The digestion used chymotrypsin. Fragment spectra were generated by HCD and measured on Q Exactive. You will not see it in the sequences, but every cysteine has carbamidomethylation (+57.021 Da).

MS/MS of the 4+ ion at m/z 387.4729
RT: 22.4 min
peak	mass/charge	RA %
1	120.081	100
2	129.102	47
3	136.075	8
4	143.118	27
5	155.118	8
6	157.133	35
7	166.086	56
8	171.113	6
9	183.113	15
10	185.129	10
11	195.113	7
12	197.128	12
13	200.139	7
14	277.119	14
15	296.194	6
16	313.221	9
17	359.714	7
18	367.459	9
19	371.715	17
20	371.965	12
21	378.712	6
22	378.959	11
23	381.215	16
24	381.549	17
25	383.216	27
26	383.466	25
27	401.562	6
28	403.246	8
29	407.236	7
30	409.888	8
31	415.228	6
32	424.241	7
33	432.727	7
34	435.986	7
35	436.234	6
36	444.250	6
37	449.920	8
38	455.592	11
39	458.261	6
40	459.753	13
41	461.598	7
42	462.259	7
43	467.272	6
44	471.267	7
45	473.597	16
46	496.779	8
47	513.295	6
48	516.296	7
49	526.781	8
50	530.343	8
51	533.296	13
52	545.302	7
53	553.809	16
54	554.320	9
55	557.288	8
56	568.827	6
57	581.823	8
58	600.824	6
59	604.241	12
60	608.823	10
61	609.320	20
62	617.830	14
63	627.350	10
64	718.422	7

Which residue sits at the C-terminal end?
Residue: phenylalanine (F).

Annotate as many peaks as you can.
* 166.086 = y1
* 432.727 = y7^2
* 496.779 = y8^2
* 617.830 = y10^2
* 449.920 = y11^3
* 473.597 = y12^3
* 200.139 = b2
* 313.221 = b3
* 513.295 = b9^2
* 277.119 = y2-H2O
* 608.823 = y10-H2O^2
* 609.320 = y10-NH3^2
* 183.113 = b2-NH3
* 296.194 = b3-NH3
* 568.827 = b10-NH3^2
* 383.216 = parent-NH3^4
* 516.296 = parent^3
* 157.133 = internal-AI-CO
* 185.129 = internal-AI
* 471.267 = internal-KDRA
* 120.081 = immonium F
* 383.466 = parent-NH3^4+i

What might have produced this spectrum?
KAIQNKDRAKVEF
Certainty: very strong

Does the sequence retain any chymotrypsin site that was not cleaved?
None were missed.

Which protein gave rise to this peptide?
SERPINE1 mRNA-binding protein 1 (SERBP1, Q8NC51), residues 294 to 306.

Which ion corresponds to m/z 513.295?
The m/z 513.295 peak is b9^2, meaning the first 9 residues (KAIQNKDRA), charge 2+.